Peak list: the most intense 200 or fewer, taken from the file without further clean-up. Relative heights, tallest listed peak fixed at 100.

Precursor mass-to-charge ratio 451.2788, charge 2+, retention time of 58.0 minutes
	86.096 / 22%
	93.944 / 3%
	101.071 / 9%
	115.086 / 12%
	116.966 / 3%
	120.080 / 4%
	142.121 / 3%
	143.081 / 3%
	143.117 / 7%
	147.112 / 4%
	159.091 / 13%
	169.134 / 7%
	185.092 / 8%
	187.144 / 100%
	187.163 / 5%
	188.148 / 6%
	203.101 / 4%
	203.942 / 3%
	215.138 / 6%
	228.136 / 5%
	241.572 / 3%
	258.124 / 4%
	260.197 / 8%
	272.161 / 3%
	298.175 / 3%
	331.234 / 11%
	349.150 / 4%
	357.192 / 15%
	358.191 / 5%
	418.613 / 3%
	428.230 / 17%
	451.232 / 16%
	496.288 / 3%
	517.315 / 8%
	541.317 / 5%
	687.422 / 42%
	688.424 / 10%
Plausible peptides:
1. TIGLWALK: 99%
Formula: C44H72N10O10 | Precursor mass error: -0.3 ppm | Intensity explained: 69% | Bonds covered: 6 of 7 | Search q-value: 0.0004 | Stretches of unproven order: T1-I2
Fragment ions:
ion	m/z
imm(L/I)	86.10
y1+	147.11
imm(W)	159.09
a2+	187.14
a2+ M+1	188.15
b2+	215.14
int. WA	258.12
y2+	260.20
b3+	272.16
y3+	331.23
int. GLW	357.19
int. GLWA	428.23
y4+	517.32
y6+	687.42
y6+ M+1	688.42

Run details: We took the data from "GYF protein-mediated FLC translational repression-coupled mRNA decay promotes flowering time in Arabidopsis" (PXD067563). Sample source (organism): Arabidopsis thaliana. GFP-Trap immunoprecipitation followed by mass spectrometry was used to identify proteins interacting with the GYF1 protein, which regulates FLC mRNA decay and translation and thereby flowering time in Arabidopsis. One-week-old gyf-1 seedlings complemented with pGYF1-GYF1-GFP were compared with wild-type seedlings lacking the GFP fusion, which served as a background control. Sample details: material: seedlings; time: 1 week old; genotype: wild type; treatment: GFP-Trap pull-down; extract: GFP-Trap immunoprecipitate, on-bead digest. The proteins underwent trypsin digestion. Fragmentation by HCD; spectra measured on Orbitrap Eclipse.